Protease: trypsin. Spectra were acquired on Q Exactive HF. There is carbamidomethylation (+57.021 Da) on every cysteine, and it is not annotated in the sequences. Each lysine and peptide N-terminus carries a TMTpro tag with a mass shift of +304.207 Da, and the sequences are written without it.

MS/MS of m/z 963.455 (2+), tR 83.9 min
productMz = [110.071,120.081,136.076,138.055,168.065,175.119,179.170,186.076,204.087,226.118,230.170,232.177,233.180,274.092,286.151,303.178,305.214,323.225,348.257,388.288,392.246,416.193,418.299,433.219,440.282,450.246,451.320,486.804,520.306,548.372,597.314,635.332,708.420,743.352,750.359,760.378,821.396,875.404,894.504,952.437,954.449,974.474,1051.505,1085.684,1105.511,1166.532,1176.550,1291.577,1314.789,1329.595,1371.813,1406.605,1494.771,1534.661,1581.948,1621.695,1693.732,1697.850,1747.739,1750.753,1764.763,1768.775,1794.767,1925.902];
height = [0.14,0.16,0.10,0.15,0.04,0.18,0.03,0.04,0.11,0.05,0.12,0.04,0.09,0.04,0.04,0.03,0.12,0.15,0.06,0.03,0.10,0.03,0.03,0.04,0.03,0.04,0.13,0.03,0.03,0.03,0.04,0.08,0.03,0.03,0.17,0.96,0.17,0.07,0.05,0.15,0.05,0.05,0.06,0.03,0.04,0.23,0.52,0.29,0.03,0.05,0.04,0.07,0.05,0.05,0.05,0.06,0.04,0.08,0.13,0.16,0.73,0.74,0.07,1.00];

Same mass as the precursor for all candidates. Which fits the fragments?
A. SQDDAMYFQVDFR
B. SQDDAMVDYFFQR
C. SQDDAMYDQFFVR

Answer: B

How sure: 0.99
Marked peaks: 120.08 immonium F, 136.08 immonium Y, 175.12 y1, 286.15 y2-NH3, 303.18 y2, 305.21 cleaved tag, 392.25 b1, 433.22 y3-NH3, 450.25 y3, 520.31 b2, 597.31 y4, 635.33 b3, 743.35 y5-NH3, 750.36 b4, 760.38 y5, 821.40 b5, 875.40 y6, 952.44 b6, 954.45 parent-H2O(2+), 974.47 y7, 1051.51 b7, 1105.51 y8, 1166.53 b8, 1176.55 y9, 1291.58 y10, 1329.60 b9, 1406.61 y11, 1534.66 y12, 1925.90 parent